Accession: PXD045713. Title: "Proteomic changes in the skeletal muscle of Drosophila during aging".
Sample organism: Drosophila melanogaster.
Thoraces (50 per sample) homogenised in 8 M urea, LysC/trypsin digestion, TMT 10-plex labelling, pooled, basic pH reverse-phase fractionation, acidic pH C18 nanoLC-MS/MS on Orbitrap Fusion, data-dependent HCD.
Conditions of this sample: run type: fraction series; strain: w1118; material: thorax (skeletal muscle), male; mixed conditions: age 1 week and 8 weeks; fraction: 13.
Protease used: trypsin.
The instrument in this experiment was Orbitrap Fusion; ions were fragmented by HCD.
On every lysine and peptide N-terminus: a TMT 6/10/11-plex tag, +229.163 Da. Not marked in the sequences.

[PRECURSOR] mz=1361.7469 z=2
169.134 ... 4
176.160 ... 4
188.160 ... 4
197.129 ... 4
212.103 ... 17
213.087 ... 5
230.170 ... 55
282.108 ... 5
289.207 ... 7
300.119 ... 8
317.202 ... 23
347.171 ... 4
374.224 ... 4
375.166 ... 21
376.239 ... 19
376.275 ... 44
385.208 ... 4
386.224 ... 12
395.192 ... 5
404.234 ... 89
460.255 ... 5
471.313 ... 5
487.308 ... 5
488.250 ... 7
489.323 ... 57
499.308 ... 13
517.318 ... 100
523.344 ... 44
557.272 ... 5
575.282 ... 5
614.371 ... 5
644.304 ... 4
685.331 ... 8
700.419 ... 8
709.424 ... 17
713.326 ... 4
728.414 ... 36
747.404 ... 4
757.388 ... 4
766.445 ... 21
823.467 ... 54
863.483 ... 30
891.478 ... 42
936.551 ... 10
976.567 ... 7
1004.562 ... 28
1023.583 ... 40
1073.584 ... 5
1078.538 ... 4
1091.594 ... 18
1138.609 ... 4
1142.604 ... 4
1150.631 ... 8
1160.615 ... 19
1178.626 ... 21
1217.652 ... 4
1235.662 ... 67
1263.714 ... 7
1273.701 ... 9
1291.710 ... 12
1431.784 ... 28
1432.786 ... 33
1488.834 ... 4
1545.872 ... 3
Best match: SSLPNYLSSLPVPDSIGGWFK, 99%
Modifications: only the fixed ones
Calculated monoisotopic mass: 2721.4783 Da
Backbone bonds with an ion: 19 of 20
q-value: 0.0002
Protein match: CDGSH iron-sulfur domain protein (Cisd, Q9VAM6)
Position in protein: 10-30
Organism: Drosophila melanogaster
Peak labels: y1 376.275 | y2 523.344 | y3 709.424 | y4 766.445 | y5 823.467 | y6 936.551 | y7 1023.583 | y8 1138.609 | y9 1235.662 | y11 1431.784 | b1 317.202 | b2 404.234 | b3 517.318 | b4 614.371 | b5 728.414 | b6 891.478 | b7 1004.562 | b8 1091.594 | b9 1178.626 | b10 1291.710 | y9-H2O 1217.652 | b2-H2O 386.224 | b3-H2O 499.308 | b8-H2O 1073.584 | b9-H2O 1160.615 | b10-H2O 1273.701 | a1 289.207 | a2 376.239 | a3 489.323 | a5 700.419 | a6 863.483 | a7 976.567 | a9 1150.631 | a10 1263.714 | int PV-CO 169.134 | int PV 197.129 | int PN 212.103 | int PD 213.087 | int PDS-H2O 282.108 | int PDS 300.119 | int PNY 375.166 | int SSLP 385.208 | int LPNY 488.250 | int PNYLS 575.282 | cleaved tag 230.170 | y11 iso1 1432.786